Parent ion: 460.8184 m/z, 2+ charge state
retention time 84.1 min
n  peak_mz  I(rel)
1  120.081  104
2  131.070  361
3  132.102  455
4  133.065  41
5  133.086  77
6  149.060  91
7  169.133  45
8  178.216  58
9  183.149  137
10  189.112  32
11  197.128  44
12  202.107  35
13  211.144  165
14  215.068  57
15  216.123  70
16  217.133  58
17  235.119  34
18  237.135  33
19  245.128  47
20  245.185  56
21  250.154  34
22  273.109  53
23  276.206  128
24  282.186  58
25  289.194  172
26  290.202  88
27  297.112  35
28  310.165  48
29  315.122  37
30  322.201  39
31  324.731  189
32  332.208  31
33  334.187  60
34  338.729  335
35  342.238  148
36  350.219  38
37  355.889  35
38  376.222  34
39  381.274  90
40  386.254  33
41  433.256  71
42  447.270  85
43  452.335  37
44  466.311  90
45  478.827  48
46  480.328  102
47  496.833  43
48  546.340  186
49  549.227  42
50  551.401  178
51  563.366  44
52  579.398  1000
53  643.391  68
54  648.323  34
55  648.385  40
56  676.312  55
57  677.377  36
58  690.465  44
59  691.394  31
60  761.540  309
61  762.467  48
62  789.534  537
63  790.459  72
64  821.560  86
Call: VPRLIPLI
Posterior probability: 99%
Not ruled out: none
Theoretical neutral mass: 919.6219 Da; Precursor mass error: +0.4 ppm; Explained intensity: 55%; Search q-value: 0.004; Protein match: CLIP-associating protein 2 (CLASP2, O75122); Position in protein: 210-217
Fragment assignments:
b5: 579.398
b7: 789.534
y1: 132.102
b6 2+: 338.729
a7: 761.540
a5: 551.401
internal IP: 211.144
y3: 342.238
internal IP-CO: 183.149
internal PRLI: 480.328
b4: 466.311
b5 2+: 290.202
y7: 821.560
y2: 245.185
a2: 169.133
internal PRLIPL: 690.465
b2: 197.128

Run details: The sample was sourced from Homo sapiens. The sample: extract: HLA-I bound peptides (immunoprecipitation). The peptides went into the measurement without being digested by a protease. Fragment spectra were generated by HCD and measured on Orbitrap Fusion Lumos.